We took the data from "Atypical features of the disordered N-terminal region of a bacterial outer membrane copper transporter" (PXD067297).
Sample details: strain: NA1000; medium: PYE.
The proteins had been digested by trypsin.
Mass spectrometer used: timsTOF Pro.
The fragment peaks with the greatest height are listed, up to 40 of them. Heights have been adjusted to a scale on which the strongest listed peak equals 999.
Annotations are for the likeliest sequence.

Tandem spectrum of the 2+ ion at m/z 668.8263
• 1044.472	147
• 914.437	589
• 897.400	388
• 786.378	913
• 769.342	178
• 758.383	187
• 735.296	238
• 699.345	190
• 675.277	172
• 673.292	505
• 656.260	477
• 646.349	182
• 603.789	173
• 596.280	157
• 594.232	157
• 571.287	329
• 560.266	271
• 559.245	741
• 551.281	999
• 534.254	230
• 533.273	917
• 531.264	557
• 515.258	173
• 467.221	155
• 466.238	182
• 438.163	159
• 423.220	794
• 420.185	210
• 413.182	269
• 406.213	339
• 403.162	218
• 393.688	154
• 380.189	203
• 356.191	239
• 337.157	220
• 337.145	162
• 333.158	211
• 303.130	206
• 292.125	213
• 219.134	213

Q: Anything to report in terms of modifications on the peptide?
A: The answer is no.

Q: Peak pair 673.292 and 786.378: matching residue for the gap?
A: The separation is 113.086, consistent with leucine or isoleucine (L/I) at residue mass 113.084.

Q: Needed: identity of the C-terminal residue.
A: That is leucine or isoleucine (L/I).

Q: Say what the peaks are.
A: 219.134 -> y2, 303.130 -> b3, 333.158 -> internal-QFG, 356.191 -> internal-QNI, 413.182 -> b4-H2O, 420.185 -> internal-QFGS, 423.220 -> y4, 533.273 -> y5-H2O, 534.254 -> y5-NH3, 551.281 -> y5, 559.245 -> b5, 646.349 -> y6-H2O, 656.260 -> b6-NH3, 673.292 -> b6, 758.383 -> a7, 769.342 -> b7-NH3, 786.378 -> b7, 897.400 -> b8-NH3, 914.437 -> b8, 1044.472 -> b9-NH3

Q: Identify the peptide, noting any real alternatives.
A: SQSQQNIQFGSL - very high

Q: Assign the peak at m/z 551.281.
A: m/z 551.281 is y5: the last 5 residues (QFGSL), charge 1+.